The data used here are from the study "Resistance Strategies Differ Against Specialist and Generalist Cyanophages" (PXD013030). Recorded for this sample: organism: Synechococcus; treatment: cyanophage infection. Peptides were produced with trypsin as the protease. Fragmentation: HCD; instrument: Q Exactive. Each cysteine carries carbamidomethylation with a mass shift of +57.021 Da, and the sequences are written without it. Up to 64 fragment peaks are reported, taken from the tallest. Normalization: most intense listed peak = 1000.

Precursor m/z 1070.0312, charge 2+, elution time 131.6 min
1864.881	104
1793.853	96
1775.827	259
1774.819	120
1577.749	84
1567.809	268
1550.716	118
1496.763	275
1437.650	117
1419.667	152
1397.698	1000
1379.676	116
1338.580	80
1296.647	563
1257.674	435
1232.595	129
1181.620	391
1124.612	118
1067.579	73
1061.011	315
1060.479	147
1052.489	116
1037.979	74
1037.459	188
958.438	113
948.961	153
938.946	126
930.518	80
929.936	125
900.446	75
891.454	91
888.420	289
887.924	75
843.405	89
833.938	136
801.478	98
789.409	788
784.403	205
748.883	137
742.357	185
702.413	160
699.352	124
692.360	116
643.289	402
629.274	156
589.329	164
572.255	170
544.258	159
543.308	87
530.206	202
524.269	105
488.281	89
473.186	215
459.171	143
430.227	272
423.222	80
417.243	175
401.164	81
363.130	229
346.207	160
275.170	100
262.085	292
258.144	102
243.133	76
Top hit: IEDDVAVTN(deam)GGHEVLTAAAQK
Conf.: 99%
Mods: deamidation on N9 | Share of listed intensity explained: 65% | Neutral mass: 2138.048 Da
Assigned peaks:
1864.881	104 = b19
1793.853	96 = b18
1775.827	259 = b18-H2O
1774.819	120 = none
1577.749	84 = none
1567.809	268 = y16
1550.716	118 = b15
1496.763	275 = y15
1437.650	117 = b14
1419.667	152 = none
1397.698	1000 = y14
1379.676	116 = y14-H2O
1338.580	80 = b13
1296.647	563 = y13
1257.674	435 = none
1232.595	129 = none
1181.620	391 = y12
1124.612	118 = y11
1067.579	73 = y10
1061.011	315 = parent-H2O++
1060.479	147 = none
1052.489	116 = none
1037.979	74 = none
1037.459	188 = none
958.438	113 = b9
948.961	153 = y19++
938.946	126 = none
930.518	80 = y9
929.936	125 = none
900.446	75 = none
891.454	91 = y18++
888.420	289 = b18-H2O++
887.924	75 = none
843.405	89 = b8
833.938	136 = y17++
801.478	98 = y8
789.409	788 = none
784.403	205 = y16++
748.883	137 = y15++
742.357	185 = b7
702.413	160 = y7
699.352	124 = y14++
692.360	116 = none
643.289	402 = b6
629.274	156 = none
589.329	164 = y6
572.255	170 = b5
544.258	159 = a5
543.308	87 = none
530.206	202 = none
524.269	105 = none
488.281	89 = y5
473.186	215 = b4
459.171	143 = int(EDDV)
430.227	272 = none
423.222	80 = none
417.243	175 = y4
401.164	81 = int(DDVA)
363.130	229 = none
346.207	160 = y3
275.170	100 = y2
262.085	292 = none
258.144	102 = y2-NH3
243.133	76 = b2